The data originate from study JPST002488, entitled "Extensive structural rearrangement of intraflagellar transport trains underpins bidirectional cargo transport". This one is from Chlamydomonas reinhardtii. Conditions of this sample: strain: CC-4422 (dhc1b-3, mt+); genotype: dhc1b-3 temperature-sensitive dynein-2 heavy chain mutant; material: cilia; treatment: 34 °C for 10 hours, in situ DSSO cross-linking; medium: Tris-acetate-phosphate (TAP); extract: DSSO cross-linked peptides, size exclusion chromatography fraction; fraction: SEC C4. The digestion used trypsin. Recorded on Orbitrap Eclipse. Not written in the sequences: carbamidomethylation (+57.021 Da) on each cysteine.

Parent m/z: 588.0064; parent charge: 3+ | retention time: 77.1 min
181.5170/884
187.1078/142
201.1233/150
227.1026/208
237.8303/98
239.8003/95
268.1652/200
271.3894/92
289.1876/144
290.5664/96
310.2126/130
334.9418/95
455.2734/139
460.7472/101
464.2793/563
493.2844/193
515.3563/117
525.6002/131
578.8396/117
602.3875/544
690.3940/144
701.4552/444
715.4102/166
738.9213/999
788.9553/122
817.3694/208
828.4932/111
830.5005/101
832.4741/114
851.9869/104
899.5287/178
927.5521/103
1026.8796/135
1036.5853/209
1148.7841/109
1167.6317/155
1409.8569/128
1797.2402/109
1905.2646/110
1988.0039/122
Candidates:
  VSVPLVMHALLEQVAR (99%)
Modifications: none | Elemental formula: C79H136N22O21S | Calculated mass: 1760.9971 Da | Bond coverage: 8 of 15 | Precursor neutral mass: 1760.997 Da
Assigned peaks: y6 715.41, y7 828.49, y8 899.53, y9 1036.59, y10 1167.63, y12++ 690.39, y13++ 738.92, b2 187.11, y4-H2O 455.27, b3-H2O 268.17, VPL internal 310.21